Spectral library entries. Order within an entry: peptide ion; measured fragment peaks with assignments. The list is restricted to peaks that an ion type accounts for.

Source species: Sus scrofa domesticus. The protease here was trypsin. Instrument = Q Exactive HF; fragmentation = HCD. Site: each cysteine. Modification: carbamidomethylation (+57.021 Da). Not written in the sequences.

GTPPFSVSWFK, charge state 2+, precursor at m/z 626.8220
120.081 51 "F immonium" | 129.102 25 "y1-H2O" | 130.086 16 "y1-NH3" | 131.082 12 "a2" |
147.113 29 "y1" | 159.076 7 "b2" | 159.092 11 "W immonium" | 195.113 3 "internal PP" |
217.134 16 "internal PF-CO" | 238.118 7 "b3-H2O" | 245.128 10 "internal PF" | 294.181 19 "y2" |
332.161 5 "internal PFS" | 342.181 6 "internal PPF" | 429.213 5 "internal PPFS" | 480.261 6 "y3" |
490.254 4 "y8-H2O++" | 499.261 42 "y8++" | 528.279 5 "internal PPFSV" | 547.787 100 "y9++" |
567.295 11 "y4" | 615.315 7 "internal PPFSVS" | 666.358 5 "y5" | 753.392 20 "y6" |
900.461 18 "y7" | 997.512 36 "y8" | 1094.569 7 "y9"
Match confidence: high, 99%

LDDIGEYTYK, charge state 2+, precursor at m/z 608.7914
84.081 3 "K-NH3 immonium" | 86.097 100 "L/I immonium" | 129.103 7 "y1-H2O" | 130.087 4 "y1-NH3" |
136.076 12 "Y immonium" | 147.113 10 "y1" | 187.072 3 "internal GE" | 201.124 37 "a2" |
229.119 27 "b2" | 231.062 3 "internal DD" | 237.124 5 "internal YT-CO" | 247.108 3 "internal YT-H2O" |
265.118 5 "internal YT" | 292.166 2 "y2-H2O" | 310.177 16 "y2" | 344.146 43 "b3" |
350.134 5 "internal GEY" | 393.214 3 "y3-H2O" | 411.224 17 "y3" | 415.184 2 "internal DIGE" |
451.183 4 "internal GEYT" | 574.288 11 "y4" | 703.330 4 "y5" | 742.345 3 "y6-H2O" |
760.352 32 "y6" | 873.437 9 "y7" | 988.463 12 "y8" | 1103.493 9 "y9"
Match confidence: high, 99%

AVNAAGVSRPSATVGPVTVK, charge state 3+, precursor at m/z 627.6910
130.087 12 "y1-NH3" | 143.118 60 "a2" | 147.113 22 "y1" | 158.093 18 "internal NA-CO" |
169.134 14 "internal PV-CO" | 171.113 32 "b2" | 186.087 21 "internal NA" | 197.129 8 "internal PV" |
214.119 11 "internal VN" | 246.181 18 "y2" | 257.124 15 "internal NAA" | 285.156 46 "b3" |
347.229 22 "y3" | 356.193 17 "b4" | 543.352 9 "y5" | 600.374 18 "y6" |
649.876 23 "y13++" | 699.414 11 "y14++" | 727.920 100 "y15++" | 763.439 77 "y16++" |
798.959 29 "y17++" | 847.471 13 "y18-NH3++" | 855.979 64 "y18++" | 1055.602 14 "y11"
Match confidence: high, 99%